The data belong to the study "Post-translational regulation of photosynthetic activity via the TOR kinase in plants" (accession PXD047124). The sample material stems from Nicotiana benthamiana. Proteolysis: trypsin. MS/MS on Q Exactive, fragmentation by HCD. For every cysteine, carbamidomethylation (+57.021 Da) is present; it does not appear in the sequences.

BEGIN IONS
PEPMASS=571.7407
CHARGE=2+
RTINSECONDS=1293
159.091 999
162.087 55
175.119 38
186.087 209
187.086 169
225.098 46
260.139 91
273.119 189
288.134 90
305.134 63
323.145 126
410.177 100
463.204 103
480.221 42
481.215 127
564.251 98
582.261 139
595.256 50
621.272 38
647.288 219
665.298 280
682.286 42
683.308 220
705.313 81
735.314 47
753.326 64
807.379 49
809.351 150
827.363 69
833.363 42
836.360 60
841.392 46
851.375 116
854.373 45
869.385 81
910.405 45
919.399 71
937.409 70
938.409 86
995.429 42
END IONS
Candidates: {"[Gln->pyro-Glu]-QYYSNDVDR": 0.90}
Mods: cyclisation to pyroglutamate on the N-terminus | Chemical formula: C49H67N13O19 | Error: -0.7 ppm | Intensity explained: 9% | Backbone bonds with an ion: 2 of 8 | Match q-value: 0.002 | Order not fixed by the main ion series: Q1-Y3, S4-D8
Annotated peaks: 273.12 [y2-NH3]; 410.18 [a3]; 705.31 [y6]; 175.12 [y1]